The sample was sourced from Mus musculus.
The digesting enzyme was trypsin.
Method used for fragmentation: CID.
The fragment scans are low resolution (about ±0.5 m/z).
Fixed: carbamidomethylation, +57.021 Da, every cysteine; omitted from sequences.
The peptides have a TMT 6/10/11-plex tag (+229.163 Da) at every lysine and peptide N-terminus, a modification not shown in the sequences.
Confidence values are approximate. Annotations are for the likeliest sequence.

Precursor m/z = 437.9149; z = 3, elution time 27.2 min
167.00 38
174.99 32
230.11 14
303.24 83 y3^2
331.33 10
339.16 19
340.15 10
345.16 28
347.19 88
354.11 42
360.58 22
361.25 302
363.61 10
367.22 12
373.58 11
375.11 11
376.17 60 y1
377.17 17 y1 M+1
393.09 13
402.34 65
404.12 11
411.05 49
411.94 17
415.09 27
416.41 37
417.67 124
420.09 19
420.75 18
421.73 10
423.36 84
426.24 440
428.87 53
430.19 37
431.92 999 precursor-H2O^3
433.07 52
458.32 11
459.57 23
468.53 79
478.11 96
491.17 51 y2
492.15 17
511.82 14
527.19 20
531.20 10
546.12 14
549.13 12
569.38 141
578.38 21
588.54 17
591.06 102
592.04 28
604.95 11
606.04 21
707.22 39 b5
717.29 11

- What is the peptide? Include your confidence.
  YVGGTNDK, 0.98

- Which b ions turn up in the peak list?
  b5.

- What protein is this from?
  Heme-binding protein 1 (Hebp1, Q9R257), residues 65 to 72.

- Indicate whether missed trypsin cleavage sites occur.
  No.

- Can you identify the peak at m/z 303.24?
  The ion y3^2 accounts for m/z 303.24: the last 3 residues (NDK), charge 2+.